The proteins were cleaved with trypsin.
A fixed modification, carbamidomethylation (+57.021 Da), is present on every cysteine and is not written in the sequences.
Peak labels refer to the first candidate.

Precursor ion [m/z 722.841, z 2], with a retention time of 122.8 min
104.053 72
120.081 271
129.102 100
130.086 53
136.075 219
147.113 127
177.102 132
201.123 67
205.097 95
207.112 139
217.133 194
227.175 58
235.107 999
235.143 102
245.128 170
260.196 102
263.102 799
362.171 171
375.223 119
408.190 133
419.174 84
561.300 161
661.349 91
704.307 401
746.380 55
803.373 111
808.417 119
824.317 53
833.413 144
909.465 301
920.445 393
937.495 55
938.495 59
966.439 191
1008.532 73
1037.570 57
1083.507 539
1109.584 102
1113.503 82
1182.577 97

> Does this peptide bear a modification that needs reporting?
None.

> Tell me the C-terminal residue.
Lysine, written K.

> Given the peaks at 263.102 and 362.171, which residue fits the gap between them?
A gap of 99.069 fits valine (V), residue mass 99.068.

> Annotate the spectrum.
- 147.113: y1
- 260.196: y2
- 375.223: y3
- 561.300: y4
- 746.380: y6
- 833.413: y7
- 920.445: y8
- 1083.507: y9
- 1182.577: y10
- 263.102: b2
- 362.171: b3
- 129.102: y1-H2O
- 130.086: y1-NH3
- 235.107: a2
- 120.081: immonium F
- 136.075: immonium Y

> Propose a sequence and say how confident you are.
DFVYSSNAWDLK
Estimated confidence: 0.99